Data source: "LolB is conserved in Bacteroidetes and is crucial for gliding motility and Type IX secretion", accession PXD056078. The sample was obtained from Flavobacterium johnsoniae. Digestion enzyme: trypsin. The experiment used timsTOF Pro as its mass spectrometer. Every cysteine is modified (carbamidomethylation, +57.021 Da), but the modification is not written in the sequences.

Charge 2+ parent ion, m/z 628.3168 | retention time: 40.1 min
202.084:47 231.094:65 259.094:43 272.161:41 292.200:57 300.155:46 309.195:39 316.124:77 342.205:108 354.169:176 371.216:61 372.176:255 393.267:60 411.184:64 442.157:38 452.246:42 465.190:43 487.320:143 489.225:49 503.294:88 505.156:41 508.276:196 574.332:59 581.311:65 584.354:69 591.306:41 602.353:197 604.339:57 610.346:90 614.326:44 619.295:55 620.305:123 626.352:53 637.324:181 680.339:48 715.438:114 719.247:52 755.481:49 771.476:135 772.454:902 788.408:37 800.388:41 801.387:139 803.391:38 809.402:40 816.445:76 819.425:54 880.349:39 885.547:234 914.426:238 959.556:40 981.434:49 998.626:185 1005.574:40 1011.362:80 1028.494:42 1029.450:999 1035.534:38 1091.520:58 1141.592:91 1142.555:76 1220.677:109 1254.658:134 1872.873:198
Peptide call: LLDNYEDVFK
Chance of being right: 0.99
Lower-ranked matches: -
Mods: none | Chemical formula: C58H86N12O19 | Precursor mass error: +4.6 ppm | Explained intensity: 28% | Backbone bonds with an ion: 6 of 9 | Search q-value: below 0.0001 | Protein match: RagB/SusD domain protein (Fjoh_3250, A5FEV7) | Observed mass: 1254.619 Da
Matched peaks: 342.205 [b3]; 508.276 [y4]; 620.305 [y5-17]; 637.324 [y5]; 800.388 [y6]; 914.426 [y7]; 1029.450 [y8]; 1091.520 [b9-18]; 1142.555 [y9]